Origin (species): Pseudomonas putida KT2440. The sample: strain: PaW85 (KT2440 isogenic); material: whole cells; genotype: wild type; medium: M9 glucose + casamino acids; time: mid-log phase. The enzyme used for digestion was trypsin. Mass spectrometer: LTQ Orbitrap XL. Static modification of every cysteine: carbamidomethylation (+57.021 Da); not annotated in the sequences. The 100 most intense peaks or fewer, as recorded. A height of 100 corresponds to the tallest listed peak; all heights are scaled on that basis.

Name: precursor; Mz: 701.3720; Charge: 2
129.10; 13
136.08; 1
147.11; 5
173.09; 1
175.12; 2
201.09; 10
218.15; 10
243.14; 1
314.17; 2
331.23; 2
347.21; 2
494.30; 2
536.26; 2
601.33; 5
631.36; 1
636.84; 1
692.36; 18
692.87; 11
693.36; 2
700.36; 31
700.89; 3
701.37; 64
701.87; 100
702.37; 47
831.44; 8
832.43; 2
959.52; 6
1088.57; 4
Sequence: EALEKAEHYLAK
Probability: 85%
Also possible: EAIEKAEHYLAK (confidence 10%)
Leucine and isoleucine cannot be told apart here.
Theoretical neutral mass: 1400.7300 Da; Mass error: -0.4 ppm; Bond coverage: 9 of 11; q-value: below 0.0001; From protein: Histidine lysine / arginine / ornithine ABC transporter-ATP binding subunit (hisP, Q88EI0); Location: 125-136; Precursor neutral mass: 1400.729 Da; Residues whose order the peaks leave open: E1-A2, A6-E7
What each peak is, assuming the first: 701.87: precursor²⁺+i, 701.37: precursor²⁺, 702.37: precursor²⁺+2i, 692.36: precursor-H2O²⁺, 129.10: y1-H2O, 692.87: precursor-H2O²⁺+i, 201.09: b2, 218.15: y2, 831.44: y7, 959.52: y8, 601.33: y10²⁺, 147.11: y1, 1088.57: y9, 331.23: y3, 314.17: b3, 536.26: b9²⁺, 832.43: y7+i, 494.30: y4, 136.08: imm(Y), 173.09: a2, 631.36: y5, 243.14: internal LE